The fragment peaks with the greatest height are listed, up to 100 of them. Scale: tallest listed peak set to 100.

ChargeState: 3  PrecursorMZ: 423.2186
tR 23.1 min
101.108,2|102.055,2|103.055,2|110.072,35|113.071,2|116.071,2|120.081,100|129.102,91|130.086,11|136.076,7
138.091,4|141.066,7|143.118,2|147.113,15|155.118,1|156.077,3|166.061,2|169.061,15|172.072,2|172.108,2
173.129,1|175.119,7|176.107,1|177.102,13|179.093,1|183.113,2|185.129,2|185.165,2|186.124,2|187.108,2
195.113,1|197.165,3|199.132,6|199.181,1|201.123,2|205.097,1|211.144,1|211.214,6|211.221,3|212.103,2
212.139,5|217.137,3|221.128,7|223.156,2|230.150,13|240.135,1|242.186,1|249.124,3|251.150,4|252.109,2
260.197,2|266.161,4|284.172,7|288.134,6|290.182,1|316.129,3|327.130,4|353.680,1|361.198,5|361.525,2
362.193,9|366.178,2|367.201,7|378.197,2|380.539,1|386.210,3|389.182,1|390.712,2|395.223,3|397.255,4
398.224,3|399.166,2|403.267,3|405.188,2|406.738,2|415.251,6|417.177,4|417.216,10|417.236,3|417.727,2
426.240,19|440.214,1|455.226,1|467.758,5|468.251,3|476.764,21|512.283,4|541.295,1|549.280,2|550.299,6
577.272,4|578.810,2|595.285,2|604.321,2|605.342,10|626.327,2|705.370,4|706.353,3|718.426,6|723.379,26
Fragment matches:
147.113: y1
284.172: y2
397.255: y3
199.132: y3(2+)
512.283: y4
626.327: y5
723.379: y6
362.193: y6(2+)
426.240: y7(2+)
476.764: y8(2+)
550.299: y9(2+)
367.201: y9(3+)
578.810: y10(2+)
386.210: y10(3+)
169.061: b2
316.129: b3
417.177: b4
129.102: y1-H2O
130.086: y1-NH3
266.161: y2-H2O
705.370: y6-H2O
706.353: y6-NH3
353.680: y6-NH3(2+)
417.236: y7-H2O(2+)
417.727: y7-NH3(2+)
467.758: y8-H2O(2+)
468.251: y8-NH3(2+)
541.295: y9-H2O(2+)
399.166: b4-H2O
141.066: a2
288.134: a3
389.182: a4
417.216: precursor-H2O(3+)
177.102: GF-CO internal
205.097: GF internal
212.103: PN internal
212.139: TK-H2O internal
221.128: FT-CO internal
223.156: LH-CO internal
230.150: TK internal
249.124: FT internal
251.150: LH internal
327.130: PND internal
366.178: DLH internal
440.214: PNDL internal
455.226: KPND internal
577.272: PNDLH internal
101.108: imm(K)
110.072: imm(H)
120.081: imm(F)
Peptide matches:
  [-17.0265]-QGFTKPNDLHK, confident
Chemical formula: C57H86N16O17; Explained intensity: 79%; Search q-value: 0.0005; Protein: Mini-ribonuclease 3 (mrnC, O31418); Residues: 37-47; Organism: Bacillus subtilis; Measured neutral mass: 1266.634 Da; Order taken from the database: none

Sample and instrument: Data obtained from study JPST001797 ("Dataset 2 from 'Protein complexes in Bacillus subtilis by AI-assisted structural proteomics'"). This one is from Bacillus subtilis subsp. subtilis str. 168. Experimental condition: strain: 168; material: cell debris (insoluble fraction); treatment: in-cell crosslinking with DSSO; fraction: SCX 14. enzyme=trypsin. Acquired on Q Exactive HF.